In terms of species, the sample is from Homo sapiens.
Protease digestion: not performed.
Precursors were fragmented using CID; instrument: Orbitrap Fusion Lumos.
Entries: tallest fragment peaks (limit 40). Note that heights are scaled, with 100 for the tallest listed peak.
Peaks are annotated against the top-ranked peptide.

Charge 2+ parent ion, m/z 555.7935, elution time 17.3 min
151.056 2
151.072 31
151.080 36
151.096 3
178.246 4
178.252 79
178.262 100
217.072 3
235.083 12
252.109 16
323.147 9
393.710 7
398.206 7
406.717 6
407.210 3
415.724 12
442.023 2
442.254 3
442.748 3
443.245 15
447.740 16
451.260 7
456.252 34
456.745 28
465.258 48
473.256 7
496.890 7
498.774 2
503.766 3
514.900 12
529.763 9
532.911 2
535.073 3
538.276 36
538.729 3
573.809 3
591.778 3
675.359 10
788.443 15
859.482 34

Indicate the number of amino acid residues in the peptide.
Residue count: 9.

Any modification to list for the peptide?
No, nothing to report.

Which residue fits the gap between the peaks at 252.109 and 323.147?
The gap amounts to 71.038; the matching residue is alanine (A) at residue mass 71.037.

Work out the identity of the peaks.
b2-NH3 at 235.083; b2 at 252.109; b3 at 323.147; b7-H2O²⁺ at 406.717; b7-NH3²⁺ at 407.210; b7²⁺ at 415.724; b8-H2O²⁺ at 456.252; b8-NH3²⁺ at 456.745; b8²⁺ at 465.258; y8²⁺ at 498.774; y5 at 675.359; y6 at 788.443; y7 at 859.482

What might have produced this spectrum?
NHAIRHTVY [0.99]

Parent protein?
Cytoplasmic FMR1-interacting protein 1 (CYFIP1, Q7L576), residues 473 to 481.

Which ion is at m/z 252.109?
At m/z 252.109: b2, corresponding to the first 2 residues (NH), charge 1+.